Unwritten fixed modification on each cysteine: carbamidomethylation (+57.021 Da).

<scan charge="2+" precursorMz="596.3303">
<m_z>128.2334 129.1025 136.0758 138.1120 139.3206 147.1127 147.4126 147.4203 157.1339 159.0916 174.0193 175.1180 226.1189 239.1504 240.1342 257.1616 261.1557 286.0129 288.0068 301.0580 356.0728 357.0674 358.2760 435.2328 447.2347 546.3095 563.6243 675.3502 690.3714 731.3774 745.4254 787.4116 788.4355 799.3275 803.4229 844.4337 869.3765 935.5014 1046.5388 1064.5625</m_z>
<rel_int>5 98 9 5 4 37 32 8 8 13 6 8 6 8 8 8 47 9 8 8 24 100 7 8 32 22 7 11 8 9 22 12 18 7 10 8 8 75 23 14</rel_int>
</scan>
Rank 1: KQFLEVWNK - 0.99
PTMs: none
Molecular formula: C57H86N14O14
Monoisotopic mass: 1190.6448 Da
Bond coverage: 7 of 8
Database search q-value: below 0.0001
Source protein: Acylamino-acid-releasing enzyme (LOC113492196, A0A7E5VAP2)
Protein positions: 104-112
Observed mass: 1190.646 Da
Annotated peaks: {"y1": 147.1127, "y2": 261.1557, "y3": 447.2347, "y4": 546.3095, "y5": 675.3502, "y6": 788.4355, "y7": 935.5014, "b2": 257.1616, "b6": 745.4254, "y1-H2O": 129.1025, "y8-NH3": 1046.5388, "b2-H2O": 239.1504, "b2-NH3": 240.1342, "immonium W": 159.0916}

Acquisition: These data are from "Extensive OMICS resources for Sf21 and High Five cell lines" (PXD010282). Species in the dataset: Spodoptera frugiperda and Trichoplusia ni. The sample was digested using trypsin. Fragments with a clear isotope pattern were recalculated as singly charged ions.